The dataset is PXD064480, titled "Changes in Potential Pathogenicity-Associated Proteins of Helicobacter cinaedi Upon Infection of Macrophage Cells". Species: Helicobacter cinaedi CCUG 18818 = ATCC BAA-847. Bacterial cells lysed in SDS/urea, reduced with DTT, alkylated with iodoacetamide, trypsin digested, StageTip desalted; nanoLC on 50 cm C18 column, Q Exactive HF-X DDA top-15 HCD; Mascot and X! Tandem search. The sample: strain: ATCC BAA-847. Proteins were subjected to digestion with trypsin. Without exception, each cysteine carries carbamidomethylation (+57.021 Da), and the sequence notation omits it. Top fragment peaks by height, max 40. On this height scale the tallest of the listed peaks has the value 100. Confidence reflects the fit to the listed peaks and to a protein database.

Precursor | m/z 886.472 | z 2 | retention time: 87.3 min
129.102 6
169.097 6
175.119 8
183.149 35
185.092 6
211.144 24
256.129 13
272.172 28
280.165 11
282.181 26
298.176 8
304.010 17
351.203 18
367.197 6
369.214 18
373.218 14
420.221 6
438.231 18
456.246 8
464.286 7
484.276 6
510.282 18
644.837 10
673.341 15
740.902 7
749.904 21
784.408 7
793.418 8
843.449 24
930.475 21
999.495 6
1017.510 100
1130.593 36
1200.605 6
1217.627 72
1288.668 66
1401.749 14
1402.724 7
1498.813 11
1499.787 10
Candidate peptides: {"VSSPIASISSGLYHTPR": 0.99}
Mods: none
Elemental formula: C78H126N22O25
Backbone bonds with an ion: 14 of 16
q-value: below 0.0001
Observed mass: 1770.929 Da
Stretches of unproven order: V1-S2, G11-L12
Fragment ions: 169.097 [b_2-H2O], 175.119 [y_1], 183.149 [internal PI-CO], 185.092 [internal SP], 211.144 [internal PI], 256.129 [b_3-H2O], 272.172 [y_2], 280.165 [internal SPI-H2O], 282.181 [internal PIA], 298.176 [internal SPI], 369.214 [internal SPIA], 373.218 [y_3], 484.276 [b_5], 510.282 [y_4], 644.837 [y_12++], 673.341 [y_5], 740.902 [y_14-H2O++], 749.904 [y_14++], 784.408 [y_15-H2O++], 793.418 [y_15++], 843.449 [y_7], 930.475 [y_8], 999.495 [y_9-H2O], 1017.510 [y_9], 1130.593 [y_10], 1200.605 [y_11-NH3], 1217.627 [y_11], 1288.668 [y_12], 1401.749 [y_13], 1498.813 [y_14]